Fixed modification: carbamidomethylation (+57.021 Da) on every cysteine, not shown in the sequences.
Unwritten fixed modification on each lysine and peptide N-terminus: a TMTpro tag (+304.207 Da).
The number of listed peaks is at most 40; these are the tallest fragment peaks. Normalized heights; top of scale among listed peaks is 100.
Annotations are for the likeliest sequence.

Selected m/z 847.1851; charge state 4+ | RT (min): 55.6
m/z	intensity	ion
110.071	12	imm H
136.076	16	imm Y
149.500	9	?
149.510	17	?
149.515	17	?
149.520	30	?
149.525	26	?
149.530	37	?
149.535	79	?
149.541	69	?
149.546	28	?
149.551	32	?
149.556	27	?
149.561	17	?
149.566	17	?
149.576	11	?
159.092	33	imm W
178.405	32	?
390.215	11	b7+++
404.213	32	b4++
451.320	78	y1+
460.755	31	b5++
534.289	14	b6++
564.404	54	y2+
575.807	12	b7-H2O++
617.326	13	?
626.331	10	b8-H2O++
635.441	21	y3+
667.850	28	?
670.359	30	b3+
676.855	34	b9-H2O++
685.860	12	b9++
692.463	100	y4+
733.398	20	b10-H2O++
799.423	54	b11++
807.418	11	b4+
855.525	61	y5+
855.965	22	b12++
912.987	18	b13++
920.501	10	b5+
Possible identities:
1. NNHHLFTTTINLNSM[Oxidation]NDGWYGALK | confident, 99%
Modified residues: oxidation on M15; Chemical formula: C138[13C]14H231N37[15N]4O44S; Mass error: -1.7 ppm; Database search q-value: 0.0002; Species: Homo sapiens

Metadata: The biological source of the sample is Homo sapiens. The study tests whether degrading MDM2 (KTX-049, KT-253) activates p53 more potently than inhibiting it (DS-3032) in Merkel cell carcinoma. In this dataset, virus-positive MCC cell lines MKL-1 and WaGa were treated in triplicate with DMSO, KTX-049 or DS-3032 for 1 or 24 h. Their proteomes were profiled by TMT multiplexing, with each run being one fraction of a cell-line plex. The enzyme used for digestion was trypsin. For these measurements the instrument was Orbitrap Fusion Lumos and fragmentation was done by HCD.